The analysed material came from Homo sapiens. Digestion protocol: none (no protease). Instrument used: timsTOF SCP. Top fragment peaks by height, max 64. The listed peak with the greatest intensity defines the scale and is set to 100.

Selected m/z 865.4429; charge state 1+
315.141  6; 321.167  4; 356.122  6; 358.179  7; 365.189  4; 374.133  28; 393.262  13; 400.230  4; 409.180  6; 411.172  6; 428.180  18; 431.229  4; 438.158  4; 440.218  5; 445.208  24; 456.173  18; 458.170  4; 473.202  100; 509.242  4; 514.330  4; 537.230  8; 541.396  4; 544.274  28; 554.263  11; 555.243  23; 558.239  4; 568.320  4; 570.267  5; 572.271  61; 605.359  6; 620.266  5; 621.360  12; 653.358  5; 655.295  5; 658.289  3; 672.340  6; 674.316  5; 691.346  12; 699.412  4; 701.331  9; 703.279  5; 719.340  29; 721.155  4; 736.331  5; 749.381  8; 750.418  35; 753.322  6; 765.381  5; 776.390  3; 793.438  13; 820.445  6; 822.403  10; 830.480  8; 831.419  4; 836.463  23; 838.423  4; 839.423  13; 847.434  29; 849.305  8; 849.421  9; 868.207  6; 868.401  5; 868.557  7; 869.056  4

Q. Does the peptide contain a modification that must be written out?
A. Nope.

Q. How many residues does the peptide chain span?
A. Residue count: 8.

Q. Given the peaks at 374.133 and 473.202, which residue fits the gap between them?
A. It works out to 99.069, which fits valine (V) (residue mass 99.068).

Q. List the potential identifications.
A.
1. DGSNVVFK (confidence 98%)

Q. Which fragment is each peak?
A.
ion	m/z
y7	750.418
b4	374.133
b5 +V	473.202
b6 +V	572.271
b7 +F	719.340
b4-H2O	356.122
b5-NH3	456.173
b6-H2O	554.263
b6-NH3	555.243
b7-H2O	701.331
a5	445.208
a6	544.274
a7	691.346
p-H2O	847.434
int GSNV	358.179

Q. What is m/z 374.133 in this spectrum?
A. That peak, m/z 374.133, is b4: the first 4 residues (DGSN), charge 1+.

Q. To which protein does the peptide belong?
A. Prefoldin subunit 6 (PFDN6, O15212), residues 51 to 58.

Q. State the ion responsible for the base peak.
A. mz=473.202; ion=b5; description=the first 5 residues (DGSNV), charge 1+

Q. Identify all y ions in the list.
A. y7.